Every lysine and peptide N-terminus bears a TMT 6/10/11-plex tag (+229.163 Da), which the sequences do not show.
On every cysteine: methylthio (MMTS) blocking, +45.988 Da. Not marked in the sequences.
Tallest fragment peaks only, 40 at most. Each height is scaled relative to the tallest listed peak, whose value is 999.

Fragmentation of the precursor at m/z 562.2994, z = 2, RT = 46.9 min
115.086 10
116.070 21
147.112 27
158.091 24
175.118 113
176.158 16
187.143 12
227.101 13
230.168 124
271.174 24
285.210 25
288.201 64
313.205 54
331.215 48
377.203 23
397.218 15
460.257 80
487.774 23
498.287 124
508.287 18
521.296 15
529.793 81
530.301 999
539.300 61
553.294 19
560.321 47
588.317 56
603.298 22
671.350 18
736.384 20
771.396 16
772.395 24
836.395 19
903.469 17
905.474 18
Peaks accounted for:
p-CH4SO²⁺: 530.301
tag ion: 230.168
y1: 175.118
b2: 460.257
y2: 288.201
b3: 588.317
b1: 331.215
a3: 560.321
b5-CH4SO: 772.395
y2-NH3: 271.174
y1-NH3: 158.091
b5: 836.395
p-H2O²⁺: 553.294
b4-CH4SO: 671.350
Proposed peptide: TEQM(+15.99)TLR
Probability: 99%
Next best: nothing close
Backbone bonds with an ion: 5 of 6 | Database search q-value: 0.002 | Observed mass: 1122.584 Da | Order taken from the database: M4-T5

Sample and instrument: The study's record names Mus musculus and Rattus norvegicus. enzyme=trypsin. Data were collected on Q Exactive HF.